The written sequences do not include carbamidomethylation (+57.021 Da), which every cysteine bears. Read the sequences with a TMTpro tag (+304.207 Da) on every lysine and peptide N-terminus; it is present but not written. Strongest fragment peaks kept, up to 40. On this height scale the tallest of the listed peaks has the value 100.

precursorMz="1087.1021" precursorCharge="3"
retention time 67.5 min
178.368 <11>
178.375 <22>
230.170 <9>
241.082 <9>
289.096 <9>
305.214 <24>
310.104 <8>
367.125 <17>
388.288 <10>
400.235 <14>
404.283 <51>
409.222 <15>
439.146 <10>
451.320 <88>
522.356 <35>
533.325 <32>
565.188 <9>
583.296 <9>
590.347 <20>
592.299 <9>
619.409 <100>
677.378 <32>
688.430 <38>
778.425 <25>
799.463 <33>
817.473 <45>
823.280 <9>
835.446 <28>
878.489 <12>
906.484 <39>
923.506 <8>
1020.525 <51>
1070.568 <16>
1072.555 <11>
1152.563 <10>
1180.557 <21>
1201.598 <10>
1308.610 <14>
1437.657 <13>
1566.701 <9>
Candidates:
1) VEGSTGANCQEES(ph)EES(ph)GEES(ph)PAK (prob. 90%)
Precursor mass error: -0.1 ppm | Bonds covered: 15 of 22 | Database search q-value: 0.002 | Organism: Mus musculus | Stretches of unproven order: S13-S20
Assignments:
289.10	internal-CQ
305.21	whole tag
404.28	b1
451.32	y1
522.36	y2
533.33	b2
590.35	b3
619.41	y3
677.38	b4
688.43	y4-H3PO4
778.43	b5
817.47	y5-H3PO4
835.45	b6
878.49	a7
906.48	b7
1020.53	b8
1152.56	a9
1180.56	b9
1308.61	b10
1437.66	b11
1566.70	b12

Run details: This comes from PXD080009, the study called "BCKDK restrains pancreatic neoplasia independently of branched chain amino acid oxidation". Source species: Mus musculus. The sample: material: pancreas tissue; extract: phosphopeptide enrichment (Fe-NTA). The protein sample was treated with trypsin for digestion. These are HCD spectra acquired on Orbitrap Fusion Lumos.